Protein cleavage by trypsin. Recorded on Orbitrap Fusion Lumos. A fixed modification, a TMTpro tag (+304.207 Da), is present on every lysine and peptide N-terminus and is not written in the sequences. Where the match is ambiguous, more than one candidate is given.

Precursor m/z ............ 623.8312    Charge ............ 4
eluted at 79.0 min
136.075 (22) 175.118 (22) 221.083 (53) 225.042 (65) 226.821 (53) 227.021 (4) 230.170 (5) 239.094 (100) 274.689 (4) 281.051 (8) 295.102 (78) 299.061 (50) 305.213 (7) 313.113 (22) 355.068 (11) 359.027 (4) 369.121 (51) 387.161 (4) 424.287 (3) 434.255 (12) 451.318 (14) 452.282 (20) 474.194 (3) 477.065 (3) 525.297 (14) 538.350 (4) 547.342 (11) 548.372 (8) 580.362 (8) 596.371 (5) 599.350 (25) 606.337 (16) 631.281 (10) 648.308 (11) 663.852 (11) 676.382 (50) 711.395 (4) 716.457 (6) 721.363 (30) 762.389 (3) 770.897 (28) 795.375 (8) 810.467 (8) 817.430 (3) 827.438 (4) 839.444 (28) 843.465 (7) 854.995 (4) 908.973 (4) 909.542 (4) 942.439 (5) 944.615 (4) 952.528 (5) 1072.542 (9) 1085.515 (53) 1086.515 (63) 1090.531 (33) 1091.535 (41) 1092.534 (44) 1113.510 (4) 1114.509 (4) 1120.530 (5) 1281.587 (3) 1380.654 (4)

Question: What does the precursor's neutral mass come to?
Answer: 2491.296 Da; that is (m/z − 1.00728) times 4.

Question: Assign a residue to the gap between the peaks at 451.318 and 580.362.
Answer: The distance between the peaks is 129.044, which fits the residue mass of glutamate (E), 129.043.

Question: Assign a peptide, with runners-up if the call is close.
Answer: EIEYLVDDNRVFDEK (99%)

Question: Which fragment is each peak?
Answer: 136.075 (Imm-Y), 305.213 (cleaved tag), 434.255 (b1), 451.318 (y1), 547.342 (b2), 580.362 (y2), 606.337 (y7^2), 663.852 (y8^2), 676.382 (b3), 721.363 (y9^2), 762.389 (y10-17^2), 770.897 (y10^2), 827.438 (y11^2), 839.444 (b4), 908.973 (y12^2), 952.528 (b5)
Probably co-isolated: FFPFNDR (2+), giving 175.118 (y1), 599.350 (b2), 648.308 (y5), 795.375 (y6), 843.465 (b4), 1072.542 (b6)